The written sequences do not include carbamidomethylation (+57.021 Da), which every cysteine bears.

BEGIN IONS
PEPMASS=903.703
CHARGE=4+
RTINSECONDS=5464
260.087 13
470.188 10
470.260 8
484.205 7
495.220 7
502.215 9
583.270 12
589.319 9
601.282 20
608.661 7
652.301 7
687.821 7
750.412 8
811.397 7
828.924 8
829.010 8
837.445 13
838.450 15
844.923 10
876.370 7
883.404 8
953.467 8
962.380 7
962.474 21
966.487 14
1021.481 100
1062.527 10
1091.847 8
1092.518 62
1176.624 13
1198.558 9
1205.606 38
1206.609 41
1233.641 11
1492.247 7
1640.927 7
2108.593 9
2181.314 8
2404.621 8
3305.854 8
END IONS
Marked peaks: 750.41 = y6 | 837.45 = y7 | 966.49 = y8 | 1176.62 = y10 | 1233.64 = y11 | 844.92 = y16^2 | 883.40 = b8 | 1198.56 = b11 | 962.47 = b19^2 | 953.47 = b19-H2O^2
Top candidate: KMEQHGATPAFKPPSSSAAPPSSSGPIESTFDVIR, 60%
Measured neutral mass: 3610.783 Da

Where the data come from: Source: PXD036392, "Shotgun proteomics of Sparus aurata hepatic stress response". The sample was obtained from Sparus aurata. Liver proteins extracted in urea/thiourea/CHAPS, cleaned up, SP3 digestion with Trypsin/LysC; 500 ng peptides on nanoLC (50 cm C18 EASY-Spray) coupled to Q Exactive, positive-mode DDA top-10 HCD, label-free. Sample details: material: liver; trial: overcrowding; time: 54 days. The proteins had been digested by trypsin. The experiment used Q Exactive as its mass spectrometer.